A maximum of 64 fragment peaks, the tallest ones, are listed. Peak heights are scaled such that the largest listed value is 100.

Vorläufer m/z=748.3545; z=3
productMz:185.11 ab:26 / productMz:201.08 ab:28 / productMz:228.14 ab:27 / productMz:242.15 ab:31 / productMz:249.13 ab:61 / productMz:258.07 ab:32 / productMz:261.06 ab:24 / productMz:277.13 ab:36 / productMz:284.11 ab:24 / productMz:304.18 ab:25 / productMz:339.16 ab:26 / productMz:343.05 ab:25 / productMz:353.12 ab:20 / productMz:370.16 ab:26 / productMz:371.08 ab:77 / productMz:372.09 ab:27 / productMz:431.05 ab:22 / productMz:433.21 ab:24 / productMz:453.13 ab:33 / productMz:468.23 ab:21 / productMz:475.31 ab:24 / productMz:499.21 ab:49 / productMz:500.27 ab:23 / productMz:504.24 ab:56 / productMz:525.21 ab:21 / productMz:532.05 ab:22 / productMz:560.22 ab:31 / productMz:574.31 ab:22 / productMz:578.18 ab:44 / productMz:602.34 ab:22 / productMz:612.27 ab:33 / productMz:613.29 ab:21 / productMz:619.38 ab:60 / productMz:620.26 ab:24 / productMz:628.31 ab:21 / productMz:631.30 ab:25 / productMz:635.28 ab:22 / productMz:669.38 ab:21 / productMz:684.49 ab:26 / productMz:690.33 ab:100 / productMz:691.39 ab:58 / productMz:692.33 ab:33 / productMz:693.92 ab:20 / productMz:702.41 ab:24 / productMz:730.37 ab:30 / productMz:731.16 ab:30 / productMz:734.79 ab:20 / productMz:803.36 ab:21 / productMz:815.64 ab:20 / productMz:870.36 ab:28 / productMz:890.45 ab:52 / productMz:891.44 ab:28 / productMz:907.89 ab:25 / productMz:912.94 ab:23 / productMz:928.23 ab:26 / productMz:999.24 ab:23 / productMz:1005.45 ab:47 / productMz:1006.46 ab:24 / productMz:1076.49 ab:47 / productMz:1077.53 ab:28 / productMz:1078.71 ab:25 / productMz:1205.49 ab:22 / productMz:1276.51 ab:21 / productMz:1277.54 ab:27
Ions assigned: 304.18 -> y2 +ER; 433.21 -> y3 +E; 504.24 -> y4 +A; 619.38 -> y5 +D; 690.33 -> y6 +A; 803.36 -> y7 +L; 890.45 -> y8 +S; 1005.45 -> y9 +D; 1076.49 -> y10 +A; 1205.49 -> y11 +E; 1276.51 -> y12 +A; 258.07 -> b2 +[Formyl]-ND; 371.08 -> b3 +L; 499.21 -> b4 +Q; 612.27 -> b5 +L; 870.36 -> b16++; 693.92 -> y13-H2O++; 353.12 -> b3-H2O; 372.09 -> b3 isotope; 620.26 -> y5 isotope; 691.39 -> y6 isotope; 891.44 -> y8 isotope; 1006.46 -> y9 isotope; 1077.53 -> y10 isotope
Proposed peptide: [Formyl]-NDLQLQVQAEADSLADAEER
Est. probability: 85%
Modified residues: formylation on the N-terminus
Chemical formula: C91H147N27O39
Calculated monoisotopic mass: 2242.0349 Da
Error: +3.0 ppm
Matched intensity: 46%
Bond coverage: 15 of 19
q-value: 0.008
Protein: Myosin-1 (MYH1, P12882)
Protein's organism: Homo sapiens
Stretches of unproven order: N1-D2, Q6-Q8, E19-R20

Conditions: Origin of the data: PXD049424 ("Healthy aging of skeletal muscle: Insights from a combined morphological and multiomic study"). The sample was obtained from Homo sapiens. Recorded for this sample: material: skeletal muscle biopsy; clinical group: healthy (no neuromuscular disorder); extract: whole tissue protein lysate, tryptic digest. The protein sample was treated with trypsin for digestion. Fragmentation was carried out by HCD, with Orbitrap Fusion Lumos as the instrument. Fragment masses are of low resolution, good to about 0.5 m/z.